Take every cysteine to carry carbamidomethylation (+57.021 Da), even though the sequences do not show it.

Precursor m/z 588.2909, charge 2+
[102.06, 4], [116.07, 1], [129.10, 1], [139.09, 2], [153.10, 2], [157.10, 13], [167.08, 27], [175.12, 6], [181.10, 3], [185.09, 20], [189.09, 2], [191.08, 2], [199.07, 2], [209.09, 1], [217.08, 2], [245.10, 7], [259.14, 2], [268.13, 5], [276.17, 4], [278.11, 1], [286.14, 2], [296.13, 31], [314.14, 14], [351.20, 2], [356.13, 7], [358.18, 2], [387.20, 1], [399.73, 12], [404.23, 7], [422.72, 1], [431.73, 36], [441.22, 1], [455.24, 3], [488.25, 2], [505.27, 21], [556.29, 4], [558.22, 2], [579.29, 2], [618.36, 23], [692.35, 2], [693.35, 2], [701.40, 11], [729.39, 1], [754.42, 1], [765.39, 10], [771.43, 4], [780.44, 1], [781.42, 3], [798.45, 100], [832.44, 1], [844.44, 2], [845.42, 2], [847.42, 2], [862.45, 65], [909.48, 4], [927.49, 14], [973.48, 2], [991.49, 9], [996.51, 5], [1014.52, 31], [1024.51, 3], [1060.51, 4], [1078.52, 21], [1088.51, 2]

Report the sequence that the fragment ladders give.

Since the precursor at m/z 588.2909 has charge 2+, its neutral mass is 1174.567 Da.

y ladder from the C-terminus, baseline water + proton = 19.018:
y1 175.12: +156.10 = R
y2 276.17: +101.05 = T
y3 404.23: +128.06 = Q
y4 505.27: +101.04 = T
y5 618.36: +113.09 = L/I
y6 765.39: +147.03 = M(+15.99)
y7 862.45: +97.06 = P
y8 991.49: +129.04 = E
y9 1078.52: +87.03 = S
From the final y ion to the whole peptide (MH+): 97.05 = P

From the N-terminus, the b series, with one proton (1.007) as its origin:
b2 185.09: +184.08 = a gap, perhaps P + S
b3 314.14: +129.05 = E
b5 558.22: +244.08 = a gap, perhaps D + E, or M(+15.99) + P

The peptide in the match is PSEPM(ox)LTQTR, at 1174.565 Da by calculation. Note that the steps do not separate L from I.

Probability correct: 99%
Peak annotations:
  102.06 Imm-E
  157.10 a2
  167.08 b2-H2O
  175.12 y1
  185.09 b2
  189.09 int. SE-CO
  199.07 int. SE-H2O
  217.08 int. SE
  245.10 int. PM(ox)
  259.14 y2-NH3
  276.17 y2
  286.14 a3
  296.13 b3-H2O
  314.14 b3
  358.18 int. PM(ox)L
  387.20 y3-NH3
  399.73 y7-CH4SO^2
  404.23 y3
  422.72 y7-H2O^2
  431.73 y7^2
  488.25 y4-NH3
  505.27 y4
  556.29 p-CH4SO^2
  558.22 b5
  579.29 p-H2O^2
  618.36 y5
  701.40 y6-CH4SO
  765.39 y6
  798.45 y7-CH4SO
  844.44 y7-H2O
  845.42 y7-NH3
  862.45 y7
  927.49 y8-CH4SO
  973.48 y8-H2O
  991.49 y8
  1014.52 y9-CH4SO
  1060.51 y9-H2O
  1078.52 y9